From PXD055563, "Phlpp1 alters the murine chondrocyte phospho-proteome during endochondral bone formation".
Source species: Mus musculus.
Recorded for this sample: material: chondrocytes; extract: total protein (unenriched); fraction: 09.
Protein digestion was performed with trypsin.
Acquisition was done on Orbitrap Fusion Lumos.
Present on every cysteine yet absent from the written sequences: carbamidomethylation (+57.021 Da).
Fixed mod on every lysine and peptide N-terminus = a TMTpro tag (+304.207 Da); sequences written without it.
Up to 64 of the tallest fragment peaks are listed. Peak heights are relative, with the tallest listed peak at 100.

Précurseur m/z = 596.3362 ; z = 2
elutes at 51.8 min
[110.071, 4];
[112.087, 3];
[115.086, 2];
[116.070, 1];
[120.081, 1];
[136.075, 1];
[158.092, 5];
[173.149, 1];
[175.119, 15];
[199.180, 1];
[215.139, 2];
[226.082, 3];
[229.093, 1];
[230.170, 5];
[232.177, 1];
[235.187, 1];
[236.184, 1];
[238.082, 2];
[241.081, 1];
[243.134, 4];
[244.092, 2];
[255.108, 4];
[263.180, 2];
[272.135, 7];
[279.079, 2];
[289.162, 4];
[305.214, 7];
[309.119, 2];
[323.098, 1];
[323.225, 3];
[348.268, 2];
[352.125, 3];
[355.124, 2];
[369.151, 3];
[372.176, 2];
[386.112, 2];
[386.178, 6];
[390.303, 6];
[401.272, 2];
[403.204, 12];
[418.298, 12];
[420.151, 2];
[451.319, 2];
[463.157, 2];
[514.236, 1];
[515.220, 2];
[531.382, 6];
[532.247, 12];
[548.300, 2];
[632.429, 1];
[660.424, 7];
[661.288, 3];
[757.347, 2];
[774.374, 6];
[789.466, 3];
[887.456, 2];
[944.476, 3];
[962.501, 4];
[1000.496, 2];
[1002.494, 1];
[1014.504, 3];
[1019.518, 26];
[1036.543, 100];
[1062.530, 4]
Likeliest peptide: ILEENNR
Estimated probability: 99%
PTMs: only the fixed ones; Chemical formula: C44[13C]7H87N13[15N]2O17; Theoretical neutral mass: 1190.6580 Da; Mass error: -0.1 ppm; Matched intensity: 36%; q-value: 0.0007; Source protein: Arginine and glutamate-rich protein 1 (Arglu1, Q3UL36); Organism: Mus musculus; Observed mass: 1190.658 Da; Order not fixed by the main ion series: none
Assigned peaks: 112.087 -> imm. R-NH3 | 158.092 -> y1-NH3 | 175.119 -> y1 | 272.135 -> y2-NH3 | 289.162 -> y2 | 305.214 -> intact tag | 372.176 -> internal LEE | 386.178 -> y3-NH3 | 390.303 -> a1 | 403.204 -> y3 | 418.298 -> b1 | 514.236 -> y4-H2O | 515.220 -> y4-NH3 | 531.382 -> b2 | 532.247 -> y4 | 632.429 -> a3 | 660.424 -> b3 | 661.288 -> y5 | 757.347 -> y6-NH3 | 774.374 -> y6 | 789.466 -> b4